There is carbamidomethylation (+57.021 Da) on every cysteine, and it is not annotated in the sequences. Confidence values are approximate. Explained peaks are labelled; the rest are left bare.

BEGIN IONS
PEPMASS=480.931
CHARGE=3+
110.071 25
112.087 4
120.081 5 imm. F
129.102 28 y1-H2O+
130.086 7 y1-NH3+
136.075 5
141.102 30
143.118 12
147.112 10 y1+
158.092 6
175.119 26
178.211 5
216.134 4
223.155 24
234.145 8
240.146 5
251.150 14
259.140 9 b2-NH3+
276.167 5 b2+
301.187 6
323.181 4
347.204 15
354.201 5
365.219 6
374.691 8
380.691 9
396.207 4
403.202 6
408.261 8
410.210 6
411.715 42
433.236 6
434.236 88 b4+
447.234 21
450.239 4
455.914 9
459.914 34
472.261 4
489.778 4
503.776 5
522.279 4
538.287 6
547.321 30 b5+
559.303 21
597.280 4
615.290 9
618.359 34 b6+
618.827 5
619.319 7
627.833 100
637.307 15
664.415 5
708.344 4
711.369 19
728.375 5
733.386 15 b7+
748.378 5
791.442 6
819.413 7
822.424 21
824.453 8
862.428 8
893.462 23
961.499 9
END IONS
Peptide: FKTGIAN(+0.98)PFIGFK [85%]
PTMs: deamidation on N7; Formula: C71H105N15O17; Bond coverage: 6 of 12; Observed mass: 1439.771 Da

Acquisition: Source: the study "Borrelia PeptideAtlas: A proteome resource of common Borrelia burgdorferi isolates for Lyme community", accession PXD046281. Sampled organism(s): Borreliella burgdorferi.